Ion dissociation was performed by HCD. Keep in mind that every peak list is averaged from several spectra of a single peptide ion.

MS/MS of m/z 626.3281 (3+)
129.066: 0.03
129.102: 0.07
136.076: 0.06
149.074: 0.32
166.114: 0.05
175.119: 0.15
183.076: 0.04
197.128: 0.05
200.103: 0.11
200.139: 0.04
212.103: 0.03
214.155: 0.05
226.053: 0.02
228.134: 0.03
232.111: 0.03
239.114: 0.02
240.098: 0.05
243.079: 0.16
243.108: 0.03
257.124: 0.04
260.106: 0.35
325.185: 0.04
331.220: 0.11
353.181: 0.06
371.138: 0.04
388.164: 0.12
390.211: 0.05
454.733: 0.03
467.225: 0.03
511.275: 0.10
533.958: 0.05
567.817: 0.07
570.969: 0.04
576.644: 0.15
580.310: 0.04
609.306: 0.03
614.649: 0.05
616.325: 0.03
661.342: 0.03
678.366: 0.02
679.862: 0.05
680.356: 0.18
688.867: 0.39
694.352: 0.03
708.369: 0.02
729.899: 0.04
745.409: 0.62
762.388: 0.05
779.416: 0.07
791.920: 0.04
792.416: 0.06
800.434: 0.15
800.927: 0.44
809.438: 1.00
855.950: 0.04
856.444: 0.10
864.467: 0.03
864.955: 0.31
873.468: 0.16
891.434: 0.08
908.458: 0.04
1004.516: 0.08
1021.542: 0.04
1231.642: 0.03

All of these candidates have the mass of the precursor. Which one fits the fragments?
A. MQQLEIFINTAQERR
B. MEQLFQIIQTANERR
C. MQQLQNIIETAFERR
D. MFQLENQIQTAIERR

C. Ion types: b and y; matched: 10 for A, 4 for B, 17 for C and 7 for D.

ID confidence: confident
Assignments: y2++ = 166.114, y1 = 175.119, int(NI-CO) = 200.139, int(NI) = 228.134, a2 = 232.111, b2-NH3 = 243.079, int(QN) = 243.108, int(QQ) = 257.124, b2 = 260.106, y2 = 331.220, b3-NH3 = 371.138, b3 = 388.164, y6++ = 390.211, y7++ = 454.733, y8++ = 511.275, y9++ = 567.817, y10-NH3++ = 616.325, y5-NH3 = 661.342, y5 = 678.366, y11-H2O++ = 679.862, y11-NH3++ = 680.356, y11++ = 688.867, y12++ = 745.409, y6-NH3 = 762.388, y6 = 779.416, y13-H2O++ = 800.434, y13-NH3++ = 800.927, y13++ = 809.438, y14-H2O++ = 864.467, y14-NH3++ = 864.955, y14++ = 873.468, y7-NH3 = 891.434, y7 = 908.458, y8-NH3 = 1004.516, y8 = 1021.542, y10-NH3 = 1231.642